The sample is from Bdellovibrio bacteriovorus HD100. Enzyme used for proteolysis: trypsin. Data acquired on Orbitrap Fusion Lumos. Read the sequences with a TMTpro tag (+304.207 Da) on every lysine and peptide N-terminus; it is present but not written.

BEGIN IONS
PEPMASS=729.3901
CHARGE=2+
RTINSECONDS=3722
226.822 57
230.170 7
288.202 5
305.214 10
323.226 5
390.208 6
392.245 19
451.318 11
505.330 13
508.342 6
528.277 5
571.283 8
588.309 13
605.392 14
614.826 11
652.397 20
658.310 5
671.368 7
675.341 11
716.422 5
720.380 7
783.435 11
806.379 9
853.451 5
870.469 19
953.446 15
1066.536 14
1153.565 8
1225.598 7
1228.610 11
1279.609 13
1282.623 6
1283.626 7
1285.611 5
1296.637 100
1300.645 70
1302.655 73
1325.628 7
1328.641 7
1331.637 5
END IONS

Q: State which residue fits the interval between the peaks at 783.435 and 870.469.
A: It works out to 87.034, which fits serine (S) (residue mass 87.032).

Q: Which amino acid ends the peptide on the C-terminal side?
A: Arginine [R].

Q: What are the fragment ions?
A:
390.208 → y4+
588.309 → y6+
675.341 → y7+
806.379 → y8+
953.446 → y9+
1066.536 → y10+
392.245 → b1+
505.330 → b2+
652.397 → b3+
783.435 → b4+
870.469 → b5+
571.283 → y6-NH3+
658.310 → y7-NH3+
720.380 → precursor-H2O++
305.214 → whole tag

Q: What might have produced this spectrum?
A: SIFMSPTGGTR [firm]

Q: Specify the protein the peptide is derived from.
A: Putative serine/threonine protein phosphatase (Bd2641, Q6MJX5), residues 478 to 488.